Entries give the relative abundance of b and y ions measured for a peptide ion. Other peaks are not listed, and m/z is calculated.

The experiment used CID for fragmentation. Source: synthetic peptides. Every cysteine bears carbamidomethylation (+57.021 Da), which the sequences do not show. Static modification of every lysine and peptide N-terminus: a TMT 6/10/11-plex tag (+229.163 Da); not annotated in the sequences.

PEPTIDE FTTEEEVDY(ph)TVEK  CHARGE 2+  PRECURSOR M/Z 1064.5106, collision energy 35
376.276 48 y1
377.239 20 b1
478.286 13 b2
505.318 27 y2
579.334 13 b3
581.783 1 y7(2+)
604.387 11 y3
646.305 3 y8(2+)
705.434 17 y4
708.377 34 b4
710.826 2 y9(2+)
775.347 23 y10(2+)
825.871 3 y11(2+)
837.419 52 b5
948.464 100 y5
966.462 94 b6
1065.530 5 b7
1162.559 45 y7
1180.557 94 b8
1291.602 8 y8
1420.645 6 y9
1423.587 10 b9
1524.634 8 b10
1549.687 3 y10
1623.703 10 b11
1650.735 15 y11
1751.783 12 y12
1752.745 35 b12

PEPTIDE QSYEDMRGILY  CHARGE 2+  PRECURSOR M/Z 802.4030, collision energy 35
358.229 5 b1
445.261 2 b2
570.271 10 b7(2+)
580.276 3 y9(2+)
598.782 4 b8(2+)
608.324 3 b3
621.372 9 y5
623.792 2 y10(2+)
655.324 17 b9(2+)
711.866 48 b10(2+)
737.367 8 b4
752.412 100 y6
852.394 88 b5
867.439 5 y7
983.434 3 b6
996.482 2 y8
1159.545 3 y9
1246.577 7 y10
1309.641 2 b9

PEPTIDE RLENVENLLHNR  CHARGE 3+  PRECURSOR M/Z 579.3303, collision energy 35
175.119 10 y1
193.639 1 b1(2+)
213.614 2 y3(2+)
250.181 2 b2(2+)
270.156 2 y4(2+)
289.162 6 y2
314.703 19 b3(2+)
326.698 2 y5(2+)
371.724 18 b4(2+)
383.720 4 y6(2+)
386.271 5 b1
421.258 10 b5(2+)
426.221 28 y3
448.241 6 y7(2+)
485.780 65 b6(2+)
497.775 5 y8(2+)
499.355 4 b2
539.305 46 y4
542.801 100 b7(2+)
554.797 17 y9(2+)
599.343 49 b8(2+)
619.318 8 y10(2+)
628.398 4 b3
652.389 22 y5
655.885 31 b9(2+)
675.860 3 y11(2+)
724.415 23 b10(2+)
742.441 5 b4
766.432 32 y6
781.436 61 b11(2+)
841.509 1 b5
895.474 10 y7
970.552 5 b6
994.543 3 y8
1084.595 3 b7
1108.586 3 y9
1197.679 3 b8
1310.763 7 b9

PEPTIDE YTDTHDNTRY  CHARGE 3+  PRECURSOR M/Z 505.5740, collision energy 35
393.234 1 b1
403.183 14 y6(2+)
424.211 4 b5(2+)
439.230 2 y3
453.707 100 y7(2+)
481.724 7 b6(2+)
494.281 3 b2
553.273 8 y4
609.308 63 b3
668.300 24 y5
710.356 7 b4

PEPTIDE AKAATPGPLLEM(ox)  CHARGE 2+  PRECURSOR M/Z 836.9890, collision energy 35
301.207 2 b1
408.180 2 y3
528.334 5 b7(2+)
576.861 1 b8(2+)
618.317 5 y5
633.403 32 b9(2+)
658.465 4 b2
675.338 4 y6
689.945 51 b10(2+)
729.502 11 b3
754.466 100 b11(2+)
772.391 40 y7
800.539 13 b4
873.439 8 y8
901.587 57 b5
1055.661 6 b7
1265.798 7 b9
1378.882 5 b10